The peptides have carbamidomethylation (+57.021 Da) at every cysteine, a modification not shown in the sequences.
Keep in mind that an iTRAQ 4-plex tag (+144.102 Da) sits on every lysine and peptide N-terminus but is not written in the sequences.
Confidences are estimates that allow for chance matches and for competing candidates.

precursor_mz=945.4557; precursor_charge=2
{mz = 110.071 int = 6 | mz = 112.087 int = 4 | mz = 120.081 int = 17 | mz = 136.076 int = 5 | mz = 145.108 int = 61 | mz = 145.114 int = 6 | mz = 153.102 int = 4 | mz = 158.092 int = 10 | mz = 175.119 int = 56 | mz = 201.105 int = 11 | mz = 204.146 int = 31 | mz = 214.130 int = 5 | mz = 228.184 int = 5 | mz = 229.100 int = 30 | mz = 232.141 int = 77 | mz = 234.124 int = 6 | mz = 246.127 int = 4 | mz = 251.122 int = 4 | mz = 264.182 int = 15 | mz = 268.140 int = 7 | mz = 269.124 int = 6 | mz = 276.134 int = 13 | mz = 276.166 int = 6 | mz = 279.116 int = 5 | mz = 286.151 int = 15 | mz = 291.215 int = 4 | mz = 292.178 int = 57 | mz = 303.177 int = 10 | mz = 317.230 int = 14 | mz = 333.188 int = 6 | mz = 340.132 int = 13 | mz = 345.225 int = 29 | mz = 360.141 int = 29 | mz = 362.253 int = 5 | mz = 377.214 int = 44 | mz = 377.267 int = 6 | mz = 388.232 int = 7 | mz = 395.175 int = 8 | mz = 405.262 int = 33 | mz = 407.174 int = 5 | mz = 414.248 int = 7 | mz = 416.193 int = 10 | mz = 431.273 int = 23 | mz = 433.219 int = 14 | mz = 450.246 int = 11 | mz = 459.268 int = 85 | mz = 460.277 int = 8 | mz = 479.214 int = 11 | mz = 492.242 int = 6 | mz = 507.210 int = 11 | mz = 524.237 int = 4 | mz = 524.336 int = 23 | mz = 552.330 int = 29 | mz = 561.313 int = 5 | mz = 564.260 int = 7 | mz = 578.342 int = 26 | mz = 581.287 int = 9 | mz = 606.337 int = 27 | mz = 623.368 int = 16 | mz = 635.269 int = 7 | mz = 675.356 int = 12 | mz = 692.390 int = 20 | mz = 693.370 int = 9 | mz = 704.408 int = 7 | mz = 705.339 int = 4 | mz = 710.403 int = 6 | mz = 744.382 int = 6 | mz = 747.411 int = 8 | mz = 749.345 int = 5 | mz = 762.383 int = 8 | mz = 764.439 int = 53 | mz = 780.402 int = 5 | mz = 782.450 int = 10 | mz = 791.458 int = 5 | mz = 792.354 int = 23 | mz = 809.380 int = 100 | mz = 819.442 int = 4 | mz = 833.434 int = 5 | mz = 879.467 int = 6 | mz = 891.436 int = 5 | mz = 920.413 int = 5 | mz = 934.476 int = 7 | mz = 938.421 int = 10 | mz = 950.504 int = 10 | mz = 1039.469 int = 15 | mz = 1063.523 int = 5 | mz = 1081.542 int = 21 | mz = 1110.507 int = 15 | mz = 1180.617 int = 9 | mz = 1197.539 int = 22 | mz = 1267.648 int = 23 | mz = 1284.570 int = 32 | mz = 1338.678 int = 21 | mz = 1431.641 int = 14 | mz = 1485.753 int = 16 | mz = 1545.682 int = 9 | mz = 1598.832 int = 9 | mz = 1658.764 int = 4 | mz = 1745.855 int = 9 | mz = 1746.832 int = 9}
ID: SLNFSSATEPMMFQR
Confidence in the match: high, 99%
Modifications: only the fixed ones
Monoisotopic mass: 1888.8933 Da
Mass error: +1.9 ppm
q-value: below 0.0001
From protein: Dynein axonemal heavy chain 8 (Dnah8, Q91XQ0)
Position in protein: 2723-2737
Organism: Mus musculus
Measured neutral mass: 1888.897 Da
Order not fixed by the main ion series: P10-M11
Fragment ions: 809.38: y_6; 459.27: b_3; 232.14: b_1; 145.11: intact tag; 175.12: y_1; 1284.57: y_11; 204.15: a_1; 229.10: internal PM; 345.23: b_2; 360.14: internal PMM; 606.34: b_4; 578.34: a_4; 431.27: a_3; 792.35: y_6-NH3; 1197.54: y_10; 120.08: imm. F; 1110.51: y_9; 286.15: y_2-NH3; 1039.47: y_8; 1431.64: y_12; 433.22: y_3-NH3; 317.23: a_2; 276.13: internal FQ; 675.36: b_5-H2O; 507.21: internal PMMF; 450.25: y_3; 201.11: internal PM-CO; 938.42: y_7; 303.18: y_2; 158.09: y_1-NH3; 1545.68: y_13; 693.37: b_5; 581.29: y_4; 762.38: b_6-H2O; 564.26: y_4-NH3; 635.27: internal PMMFQ; 934.48: b_8-H2O; 833.43: b_7-H2O; 1063.52: b_9-H2O; 279.12: internal MF; 407.17: internal MFQ; 920.41: y_7-H2O; 780.40: b_6; 251.12: internal MF-CO; 112.09: imm. R-NH3; 1658.76: y_14

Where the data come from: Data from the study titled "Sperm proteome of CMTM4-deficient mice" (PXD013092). The biological source of the sample is Mus musculus. Sample conditions: material: sperm; itraq mix: Cmtm4 knockout and wild type. Digested with trypsin. Which instrument? Q Exactive.